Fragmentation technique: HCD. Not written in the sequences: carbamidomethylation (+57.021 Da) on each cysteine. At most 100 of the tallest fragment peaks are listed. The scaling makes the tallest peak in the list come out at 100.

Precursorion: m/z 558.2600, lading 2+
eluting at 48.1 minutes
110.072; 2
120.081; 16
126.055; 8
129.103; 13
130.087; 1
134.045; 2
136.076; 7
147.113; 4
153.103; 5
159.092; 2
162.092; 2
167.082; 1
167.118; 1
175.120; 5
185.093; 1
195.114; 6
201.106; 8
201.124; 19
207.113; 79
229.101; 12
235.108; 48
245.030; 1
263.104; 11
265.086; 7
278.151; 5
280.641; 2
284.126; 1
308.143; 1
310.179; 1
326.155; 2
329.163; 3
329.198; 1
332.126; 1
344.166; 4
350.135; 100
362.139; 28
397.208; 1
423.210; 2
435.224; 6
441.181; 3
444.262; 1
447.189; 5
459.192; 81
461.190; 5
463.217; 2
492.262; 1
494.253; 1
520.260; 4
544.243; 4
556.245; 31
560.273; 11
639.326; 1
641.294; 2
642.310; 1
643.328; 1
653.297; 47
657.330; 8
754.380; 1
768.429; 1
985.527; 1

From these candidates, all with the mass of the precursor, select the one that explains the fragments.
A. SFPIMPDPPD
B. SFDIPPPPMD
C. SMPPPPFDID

Candidate B.

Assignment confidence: 0.99
Matched peaks: 134.045 y1; 265.086 y2; 362.139 y3; 459.192 y4; 556.245 y5; 653.297 y6; 235.108 b2; 350.135 b3; 463.217 b4; 560.273 b5; 657.330 b6; 754.380 b7; 441.181 y4-18; 332.126 b3-18; 207.113 a2; 435.224 a4; 167.118 internal PP-28; 195.114 internal PP; 201.106 internal PM-28; 229.101 internal PM; 263.104 internal FD; 326.155 internal PPM; 423.210 internal PPPM; 520.260 internal PPPPM; 120.081 immonium F